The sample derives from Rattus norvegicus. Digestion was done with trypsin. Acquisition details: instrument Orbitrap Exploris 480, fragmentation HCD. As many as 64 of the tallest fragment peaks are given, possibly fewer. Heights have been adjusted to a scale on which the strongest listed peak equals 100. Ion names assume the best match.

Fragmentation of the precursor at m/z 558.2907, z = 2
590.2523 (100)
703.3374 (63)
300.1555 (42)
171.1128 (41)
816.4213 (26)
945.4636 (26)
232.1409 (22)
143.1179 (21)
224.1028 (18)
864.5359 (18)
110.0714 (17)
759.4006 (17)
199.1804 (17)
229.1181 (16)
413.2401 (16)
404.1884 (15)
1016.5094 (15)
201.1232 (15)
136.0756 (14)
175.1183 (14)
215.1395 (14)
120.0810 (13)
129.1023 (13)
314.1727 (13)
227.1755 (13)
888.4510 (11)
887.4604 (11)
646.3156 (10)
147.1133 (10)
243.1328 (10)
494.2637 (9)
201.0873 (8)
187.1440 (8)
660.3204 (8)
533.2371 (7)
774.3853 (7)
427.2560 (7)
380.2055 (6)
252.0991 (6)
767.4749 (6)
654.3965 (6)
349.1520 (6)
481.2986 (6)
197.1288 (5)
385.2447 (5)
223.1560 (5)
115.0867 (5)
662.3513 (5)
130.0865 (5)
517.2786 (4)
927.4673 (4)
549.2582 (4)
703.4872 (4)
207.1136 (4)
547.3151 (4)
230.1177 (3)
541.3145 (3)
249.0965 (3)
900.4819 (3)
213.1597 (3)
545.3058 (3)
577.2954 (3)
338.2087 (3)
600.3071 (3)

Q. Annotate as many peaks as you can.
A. 175.1183 (y1); 232.1409 (y2); 404.1884 (y4); 533.2371 (y5); 590.2523 (y6); 703.3374 (y7); 816.4213 (y8); 945.4636 (y9); 1016.5094 (y10); 171.1128 (b2); 300.1555 (b3); 413.2401 (b4); 143.1179 (a2); 385.2447 (a4); 199.1804 (int LL-CO); 201.0873 (int AE); 215.1395 (int EL-CO); 227.1755 (int LL); 243.1328 (int EL); 314.1727 (int AEL); 427.2560 (int AELL)

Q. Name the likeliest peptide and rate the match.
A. {"VAELLGEGDGR": "99%"}

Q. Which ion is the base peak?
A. The peak at m/z 590.2523 belongs to y6, i.e. the last 6 residues (GEGDGR), charge 1+.

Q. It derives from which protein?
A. Kinesin light chain 4 (Klc4, Q5PQM2), residues 506 to 516.

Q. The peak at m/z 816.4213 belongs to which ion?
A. For m/z 816.4213, the assignment is y8: the last 8 residues (LLGEGDGR), charge 1+.

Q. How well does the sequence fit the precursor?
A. Taking 558.2882 as the calculated m/z, the error equals +4.5 ppm.